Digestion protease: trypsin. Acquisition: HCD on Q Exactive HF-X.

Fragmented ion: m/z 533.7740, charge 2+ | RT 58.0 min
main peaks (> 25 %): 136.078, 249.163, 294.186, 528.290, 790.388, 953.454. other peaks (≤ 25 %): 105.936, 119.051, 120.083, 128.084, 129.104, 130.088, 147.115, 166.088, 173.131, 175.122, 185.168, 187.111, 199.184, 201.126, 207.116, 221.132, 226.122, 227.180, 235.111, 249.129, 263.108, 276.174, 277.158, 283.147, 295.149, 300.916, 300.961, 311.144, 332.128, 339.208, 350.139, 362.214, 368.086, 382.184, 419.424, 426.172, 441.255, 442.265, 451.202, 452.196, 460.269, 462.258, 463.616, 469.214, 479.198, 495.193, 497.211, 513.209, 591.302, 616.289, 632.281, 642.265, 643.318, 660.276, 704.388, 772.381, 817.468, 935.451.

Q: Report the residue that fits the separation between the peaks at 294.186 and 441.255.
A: Observed difference: 147.069. Matching residue: phenylalanine (F). Residue mass: 147.068.

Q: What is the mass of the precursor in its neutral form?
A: Neutral mass = 2 × (m/z − 1.00728) = 1065.533 Da.

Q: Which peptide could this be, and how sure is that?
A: IYFDSFFK (0.99)

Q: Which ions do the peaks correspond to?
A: [(120.083, "Imm-F"), (129.104, "y1-H2O"), (130.088, "y1-NH3"), (136.078, "Imm-Y"), (147.115, "y1"), (207.116, "int SF-CO"), (235.111, "int SF"), (249.163, "a2"), (263.108, "int FD"), (276.174, "y2-H2O"), (277.158, "b2"), (283.147, "int YF-CO"), (294.186, "y2"), (295.149, "int FF"), (311.144, "int YF"), (332.128, "int FDS-H2O"), (350.139, "int FDS"), (382.184, "int SFF"), (426.172, "int YFD"), (441.255, "y3"), (497.211, "int FDSF"), (513.209, "int YFDS"), (528.290, "y4"), (643.318, "y5"), (772.381, "y6-H2O"), (790.388, "y6"), (935.451, "y7-H2O"), (953.454, "y7")]

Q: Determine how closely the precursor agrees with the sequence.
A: The theoretical value, m/z 533.7658, yields a relative error of +15.3 ppm.